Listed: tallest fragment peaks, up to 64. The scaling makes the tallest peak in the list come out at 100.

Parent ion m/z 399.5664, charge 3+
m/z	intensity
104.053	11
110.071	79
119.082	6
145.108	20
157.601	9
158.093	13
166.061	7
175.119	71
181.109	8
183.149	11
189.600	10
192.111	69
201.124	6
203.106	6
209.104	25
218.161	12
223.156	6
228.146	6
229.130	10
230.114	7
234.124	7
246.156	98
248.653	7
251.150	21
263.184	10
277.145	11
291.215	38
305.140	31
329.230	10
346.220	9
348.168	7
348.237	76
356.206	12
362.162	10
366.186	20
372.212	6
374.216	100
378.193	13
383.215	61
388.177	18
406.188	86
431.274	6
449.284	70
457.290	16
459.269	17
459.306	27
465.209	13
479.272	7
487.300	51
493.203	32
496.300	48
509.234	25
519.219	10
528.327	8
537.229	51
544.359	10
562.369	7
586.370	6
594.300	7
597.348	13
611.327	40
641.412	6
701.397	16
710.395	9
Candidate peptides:
1. (itraq4)-TQLVDLHAR	secure
Chemical formula: C49[13C]3H89N16[15N]O15
Theoretical neutral mass: 1195.6795 Da
Precursor mass error: -1.8 ppm
Cleavages seen: 7 of 8
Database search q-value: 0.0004
Cleavage: one end was not made by the enzyme
Ion assignments: 110.071: imm(H) | 145.108: tag ion | 158.093: y1-NH3 | 175.119: y1 | 181.109: internal HA-CO | 192.111: y3^2 | 209.104: internal HA | 218.161: a1 | 223.156: internal LH-CO | 228.146: y2-H2O | 229.130: y2-NH3 | 246.156: b1 | 248.653: y4^2 | 251.150: internal LH | 346.220: a2 | 356.206: b2-H2O | 366.186: y3-NH3 | 374.216: b2 | 383.215: y3 | 459.306: a3 | 479.272: y4-NH3 | 487.300: b3 | 496.300: y4 | 586.370: b4 | 594.300: y5-NH3 | 611.327: y5 | 701.397: b5 | 710.395: y6

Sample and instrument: This one is from Mus musculus. Recorded for this sample: material: sperm; itraq mix: Cmtm4 knockout and wild type. Digestion: trypsin. Instrument | Q Exactive.